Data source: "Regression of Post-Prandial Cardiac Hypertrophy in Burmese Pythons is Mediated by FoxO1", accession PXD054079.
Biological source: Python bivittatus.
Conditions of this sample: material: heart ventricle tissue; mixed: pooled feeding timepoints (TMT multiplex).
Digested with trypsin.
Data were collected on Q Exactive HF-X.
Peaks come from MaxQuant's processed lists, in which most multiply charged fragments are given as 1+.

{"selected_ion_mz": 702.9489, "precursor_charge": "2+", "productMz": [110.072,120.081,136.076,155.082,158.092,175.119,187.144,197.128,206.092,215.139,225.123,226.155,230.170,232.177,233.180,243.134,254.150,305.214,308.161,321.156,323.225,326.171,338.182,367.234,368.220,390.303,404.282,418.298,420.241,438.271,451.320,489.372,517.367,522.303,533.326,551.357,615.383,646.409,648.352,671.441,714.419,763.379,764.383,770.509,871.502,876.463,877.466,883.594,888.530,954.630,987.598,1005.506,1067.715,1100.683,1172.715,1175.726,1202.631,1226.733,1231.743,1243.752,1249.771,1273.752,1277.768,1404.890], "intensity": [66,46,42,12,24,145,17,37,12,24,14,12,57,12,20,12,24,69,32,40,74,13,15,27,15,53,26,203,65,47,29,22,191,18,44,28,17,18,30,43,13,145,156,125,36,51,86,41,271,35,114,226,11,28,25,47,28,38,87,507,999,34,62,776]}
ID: (+304.21)-LVPGVLALYR [99%]
Calculated mass: 1403.8825 Da | Precursor error: +0.5 ppm | Matched intensity: 43% | Bond coverage: 8 of 9 | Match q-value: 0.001 | From protein: Maestro heat-like repeat-containing protein family member 1 isoform X4 (MROH1, A0A9F5J4N6) | Position in protein: 253-262 | Organism: Python bivittatus | Observed mass: 1403.883 Da | Residues whose order the peaks leave open: P3-G4
Fragment matches: y1 175.119; y2 338.182; y4 522.303; y8 888.530; y9 987.598; b1 418.298; b2 517.367; b4 671.441; b5 770.509; b6 883.594; b7 954.630; b8 1067.715; y1-NH3 158.092; y2-NH3 321.156; y8-NH3 871.502; a1 390.303; a2 489.372; p 1404.890; int VPG 254.150; int PGVL 367.234; int PGVLA 438.271; int PGVLAL 551.357; Y immonium 136.076; intact tag 305.214